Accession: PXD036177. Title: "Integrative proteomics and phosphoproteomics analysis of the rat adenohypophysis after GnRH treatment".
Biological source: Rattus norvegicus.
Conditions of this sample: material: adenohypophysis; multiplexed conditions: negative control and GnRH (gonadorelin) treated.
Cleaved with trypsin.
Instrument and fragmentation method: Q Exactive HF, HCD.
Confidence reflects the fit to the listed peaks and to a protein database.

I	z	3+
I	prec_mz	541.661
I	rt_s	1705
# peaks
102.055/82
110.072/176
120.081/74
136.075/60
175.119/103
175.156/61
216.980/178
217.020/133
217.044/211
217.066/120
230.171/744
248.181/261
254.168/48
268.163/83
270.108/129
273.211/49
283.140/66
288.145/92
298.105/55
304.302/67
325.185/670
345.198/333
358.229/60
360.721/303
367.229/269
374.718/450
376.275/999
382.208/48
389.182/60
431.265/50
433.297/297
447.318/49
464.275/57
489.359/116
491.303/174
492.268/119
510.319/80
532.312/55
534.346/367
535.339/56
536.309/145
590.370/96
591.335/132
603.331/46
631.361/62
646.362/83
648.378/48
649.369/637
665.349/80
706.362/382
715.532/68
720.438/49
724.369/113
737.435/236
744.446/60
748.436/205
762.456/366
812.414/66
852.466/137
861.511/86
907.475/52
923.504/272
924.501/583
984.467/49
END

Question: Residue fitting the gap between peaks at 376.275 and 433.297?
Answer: Peak-to-peak difference 57.022; matches glycine (G), residue mass 57.021.

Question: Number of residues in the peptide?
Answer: 11 residues long.

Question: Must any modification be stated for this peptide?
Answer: Yes - a TMT 6/10/11-plex tag on the N-terminus and a TMT 6/10/11-plex tag on K11.

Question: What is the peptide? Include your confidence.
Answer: [+229.1629]-HPANVILDTGK[+229.1629]
Match confidence: 0.99

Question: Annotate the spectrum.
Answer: {"376.275": "y(1)+", "433.297": "y(2)+", "534.346": "y(3)+", "762.456": "y(5)+", "367.229": "b(1)+", "268.163": "b(3)++", "325.185": "b(4)++", "748.436": "b(5)+", "374.718": "b(5)++", "861.511": "b(6)+", "431.265": "b(6)++", "631.361": "y(4)-H2O+", "744.446": "y(5)-H2O+", "536.309": "b(8)-H2O++", "720.438": "a(5)+", "283.140": "int(PAN)", "382.208": "int(PANV)", "110.072": "immonium H", "230.171": "cleaved tag"}

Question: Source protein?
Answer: MIA SH3 domain ER export factor 3 (Mia3, A0ABK0LMS4), residues 765 to 775 (other genes whose proteins hold it: 1).

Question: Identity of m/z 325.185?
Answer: m/z 325.185, ion b(4)++, the first 4 residues (HPAN), charge 2+.

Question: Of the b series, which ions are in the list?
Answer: b1, b3, b4, b5 and b6.

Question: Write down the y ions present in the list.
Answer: y1, y2, y3 and y5.